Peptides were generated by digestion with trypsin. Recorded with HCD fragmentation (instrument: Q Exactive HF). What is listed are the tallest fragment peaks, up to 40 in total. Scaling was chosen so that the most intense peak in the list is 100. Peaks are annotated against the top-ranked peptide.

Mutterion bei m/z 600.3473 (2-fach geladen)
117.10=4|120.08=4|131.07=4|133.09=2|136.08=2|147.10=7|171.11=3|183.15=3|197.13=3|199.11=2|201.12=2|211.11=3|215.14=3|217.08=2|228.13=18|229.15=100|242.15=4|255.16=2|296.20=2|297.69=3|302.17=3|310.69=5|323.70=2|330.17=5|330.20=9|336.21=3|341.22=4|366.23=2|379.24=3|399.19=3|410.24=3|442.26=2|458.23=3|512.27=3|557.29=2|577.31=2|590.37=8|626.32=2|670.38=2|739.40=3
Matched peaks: y2 229.15, y3 330.20, b2 228.13, b3 341.22, b4 442.26, b5 557.29, b6 670.38, b2-NH3 211.11, b7-H2O 739.40, int(TP-CO) 171.11, int(IT-H2O) 197.13, int(TP) 199.11, int(LS) 201.12, int(IT) 215.14, int(TD) 217.08, int(QI) 242.15, int(SIT) 302.17, int(ITD) 330.17, int(QITD) 458.23
Leading candidate: VQITDLSITPL
Confidence: 99%
Monoisotopic mass: 1198.6809 Da | Mass error: -0.7 ppm | Explained intensity: 70% | Bond coverage: 7 of 10 | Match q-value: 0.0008 | Measured neutral mass: 1198.680 Da | Cleavage: one end was not made by the enzyme | Order not shown by the fragments: V1-Q2, S7-I8, P10-L11